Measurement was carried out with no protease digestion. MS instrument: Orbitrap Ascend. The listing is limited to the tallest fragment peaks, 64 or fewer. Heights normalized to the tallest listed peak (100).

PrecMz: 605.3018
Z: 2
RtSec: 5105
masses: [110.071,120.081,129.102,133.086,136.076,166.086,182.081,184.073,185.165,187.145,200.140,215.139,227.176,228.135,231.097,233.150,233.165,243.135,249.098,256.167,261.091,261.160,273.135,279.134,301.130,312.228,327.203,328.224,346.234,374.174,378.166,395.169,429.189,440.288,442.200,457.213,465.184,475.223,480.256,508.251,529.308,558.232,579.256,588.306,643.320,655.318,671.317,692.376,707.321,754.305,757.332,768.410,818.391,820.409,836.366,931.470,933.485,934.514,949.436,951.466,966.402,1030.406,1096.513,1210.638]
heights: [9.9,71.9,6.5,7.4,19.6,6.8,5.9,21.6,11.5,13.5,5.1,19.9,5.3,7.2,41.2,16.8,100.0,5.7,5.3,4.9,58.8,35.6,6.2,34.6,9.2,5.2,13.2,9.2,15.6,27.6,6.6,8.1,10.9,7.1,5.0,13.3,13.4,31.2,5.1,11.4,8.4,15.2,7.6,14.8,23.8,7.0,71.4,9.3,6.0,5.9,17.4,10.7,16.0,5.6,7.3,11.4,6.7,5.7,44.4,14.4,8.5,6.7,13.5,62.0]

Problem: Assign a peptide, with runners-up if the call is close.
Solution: LFLEQHYPY
Match confidence: 99%

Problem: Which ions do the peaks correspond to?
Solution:
imm H: 110.071
imm F: 120.081
imm Y: 136.076
y1: 182.081
a2: 233.165
b2: 261.160
y2: 279.134
internal EQH: 395.169
internal QHY: 429.189
y3: 442.200
y7++: 475.223
internal LEQH: 508.251
internal EQHY: 558.232
y4: 579.256
y5: 707.321
b6: 768.410
y6: 836.366
b7: 931.470
y7: 949.436
y8: 1096.513